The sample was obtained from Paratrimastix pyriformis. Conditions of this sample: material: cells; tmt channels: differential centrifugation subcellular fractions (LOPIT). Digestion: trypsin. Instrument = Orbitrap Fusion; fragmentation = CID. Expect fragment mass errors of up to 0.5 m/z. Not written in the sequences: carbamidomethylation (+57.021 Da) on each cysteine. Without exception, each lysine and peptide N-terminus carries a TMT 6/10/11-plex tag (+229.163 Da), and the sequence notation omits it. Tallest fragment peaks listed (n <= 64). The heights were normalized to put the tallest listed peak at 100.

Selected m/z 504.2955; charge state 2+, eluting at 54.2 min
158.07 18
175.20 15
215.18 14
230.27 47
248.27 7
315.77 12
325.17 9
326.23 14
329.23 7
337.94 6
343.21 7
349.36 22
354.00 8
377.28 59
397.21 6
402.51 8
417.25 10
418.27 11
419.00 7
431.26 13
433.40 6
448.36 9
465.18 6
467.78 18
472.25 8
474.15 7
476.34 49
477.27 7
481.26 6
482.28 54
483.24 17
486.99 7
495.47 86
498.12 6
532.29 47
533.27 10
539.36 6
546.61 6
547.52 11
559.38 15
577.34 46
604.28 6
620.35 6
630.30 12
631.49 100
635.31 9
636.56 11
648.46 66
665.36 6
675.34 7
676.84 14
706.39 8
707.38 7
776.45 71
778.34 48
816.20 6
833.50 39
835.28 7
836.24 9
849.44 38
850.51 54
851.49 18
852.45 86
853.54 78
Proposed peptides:
- FVTAQGR | 0.99
Mods: only the fixed ones
Calculated mass: 1006.5763 Da
Error: +0.2 ppm
Bonds covered: 6 of 6
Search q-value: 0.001
Species: Paratrimastix pyriformis
Neutral mass: 1006.576 Da
Stretches of unproven order: none
Peak assignments: 175.20 -> y1; 431.26 -> y4; 532.29 -> y5; 631.49 -> y6; 377.28 -> b1; 476.34 -> b2; 577.34 -> b3; 648.46 -> b4; 776.45 -> b5; 833.50 -> b6; 158.07 -> y1-NH3; 215.18 -> y2-NH3; 343.21 -> y3-NH3; 559.38 -> b3-H2O; 349.36 -> a1; 448.36 -> a2; 495.47 -> p-H2O^2; 477.27 -> b2 isotope; 533.27 -> y5 isotope